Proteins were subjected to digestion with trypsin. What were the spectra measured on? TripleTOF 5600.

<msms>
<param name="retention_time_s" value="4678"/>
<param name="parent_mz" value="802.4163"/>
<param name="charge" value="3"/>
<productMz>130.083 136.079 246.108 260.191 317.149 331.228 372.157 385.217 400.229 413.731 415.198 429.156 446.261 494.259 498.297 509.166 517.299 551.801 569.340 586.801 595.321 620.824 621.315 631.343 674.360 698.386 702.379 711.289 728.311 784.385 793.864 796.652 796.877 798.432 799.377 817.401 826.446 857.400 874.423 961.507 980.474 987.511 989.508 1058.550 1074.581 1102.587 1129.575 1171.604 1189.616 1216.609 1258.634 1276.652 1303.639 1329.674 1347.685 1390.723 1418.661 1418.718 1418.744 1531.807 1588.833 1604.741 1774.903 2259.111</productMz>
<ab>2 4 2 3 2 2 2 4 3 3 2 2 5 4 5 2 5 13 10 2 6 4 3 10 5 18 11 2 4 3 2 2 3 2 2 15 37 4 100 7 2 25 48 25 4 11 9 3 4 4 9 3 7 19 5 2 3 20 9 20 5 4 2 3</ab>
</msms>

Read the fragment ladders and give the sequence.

Given a precursor m/z of 802.4163 and a charge of 3+, the neutral mass equals 2404.227 Da.

y ions read from the C-terminal end; the starting point is water plus a proton (19.018):
y 331.228: +312.210 = maybe R + R
y 446.261: +115.033 = D
y 517.299: +71.038 = A
y 631.343: +114.044 = N
y 702.379: +71.036 = A
y 817.401: +115.022 = D
y 874.423: +57.022 = G
y 987.511: +113.088 = L/I
y 1058.550: +71.039 = A
y 1129.575: +71.025 = A
y 1216.609: +87.034 = S
y 1303.639: +87.030 = S
From the final y ion to the whole peptide (MH+): 1101.60 = a gap, not read here

With a proton (1.007) as the starting point, the b ladder from the N-terminus reads:
b 385.217: +384.210 = a gap, not read here
b 498.297: +113.080 = L/I
b 569.340: +71.043 = A
b 698.386: +129.046 = E
b 826.446: +128.060 = Q
b 989.508: +163.062 = Y
b 1102.587: +113.079 = L/I
b 1189.616: +87.029 = S
b 1276.652: +87.036 = S
b 1347.685: +71.033 = A
b 1418.718: +71.033 = A
b 1531.807: +113.089 = L/I
b 1588.833: +57.026 = G
b 1774.903: +186.070 = tentatively W, or A + D, or E + G, order unknown

Result: (384.210 Da)LAEQYLSSAALGDANAD(312.210 Da), incomplete where a mass is shown. Read L as L or I.

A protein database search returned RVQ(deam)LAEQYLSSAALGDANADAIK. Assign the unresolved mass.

RVQ(deam) weighs 384.212, for the gap of 384.210.
AIK weighs 312.216, for the gap of 312.210.
The peptide's calculated mass is 2404.223 Da.

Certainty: 0.98
Interpreted peaks: 874.423 (y9+) | 989.508 (b8+) | 826.446 (b7+) | 1058.550 (y11+) | 987.511 (y10+) | 1418.718 (b13+) | 1531.807 (b14+) | 1329.674 (b12-H2O+) | 698.386 (b6+) | 817.401 (y8+) | 551.801 (b9++) | 1102.587 (b9+) | 702.379 (y7+) | 631.343 (y6+) | 569.340 (b5+) | 1258.634 (b11-H2O+) | 1129.575 (y12+) | 961.507 (a8+) | 1303.639 (y14+) | 595.321 (b10++) | 498.297 (b4+) | 1588.833 (b15+) | 517.299 (y5+) | 1347.685 (b12+) | 446.261 (y4+) | 674.360 (b12++) | 385.217 (b3+) | 1189.616 (b10+) | 1216.609 (y13+) | 494.259 (y10++) | 857.400 (y9-NH3+) | 413.731 (b7++) | 1276.652 (b11+) | 1171.604 (b10-H2O+) | 2259.111 (b22+) | 331.228 (y3+) | 586.801 (b10-NH3++) | 1390.723 (a13+) | 980.474 (b19++) | 246.108 (int(SSA)) | 1774.903 (b17+)